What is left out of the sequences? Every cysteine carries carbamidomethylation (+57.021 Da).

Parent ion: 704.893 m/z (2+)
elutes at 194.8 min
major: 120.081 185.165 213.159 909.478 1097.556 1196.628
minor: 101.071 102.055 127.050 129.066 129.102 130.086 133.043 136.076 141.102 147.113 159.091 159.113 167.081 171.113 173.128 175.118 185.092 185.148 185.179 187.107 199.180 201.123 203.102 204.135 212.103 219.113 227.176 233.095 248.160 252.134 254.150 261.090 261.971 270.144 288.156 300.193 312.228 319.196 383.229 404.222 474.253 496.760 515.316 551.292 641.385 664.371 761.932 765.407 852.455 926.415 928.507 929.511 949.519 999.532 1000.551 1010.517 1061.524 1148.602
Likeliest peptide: VIVSTGSTLFSAAR, probability 99%
PTMs: none
Monoisotopic mass: 1407.7722 Da
Bond coverage: 9 of 13
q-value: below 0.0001
From protein: FERM domain-containing protein (TRIADDRAFT_19795, B3RHY4)
Location: 1587-1600
Measured neutral mass: 1407.771 Da
Residues whose order the peaks leave open: V1-I2, S7-T8, S11-A13
Fragment ions: y1 = 175.118, y4 = 404.222, y5 = 551.292, y6 = 664.371, y8 = 852.455, y9 = 909.478, y10 = 1010.517, y11 = 1097.556, y12 = 1196.628, b2 = 213.159, b3 = 312.228, y10-H2O++ = 496.760, a2 = 185.165, VS-CO internal = 159.113, VS internal = 187.107, VST-H2O internal = 270.144, VST internal = 288.156, IVS internal = 300.193, imm. F = 120.081

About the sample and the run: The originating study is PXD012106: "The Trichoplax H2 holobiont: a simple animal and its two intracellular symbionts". Material from Trichoplax sp. H2 was analysed. Experimental condition: material: whole animals. Proteins were digested with trypsin. Spectra were recorded on Q Exactive using HCD fragmentation.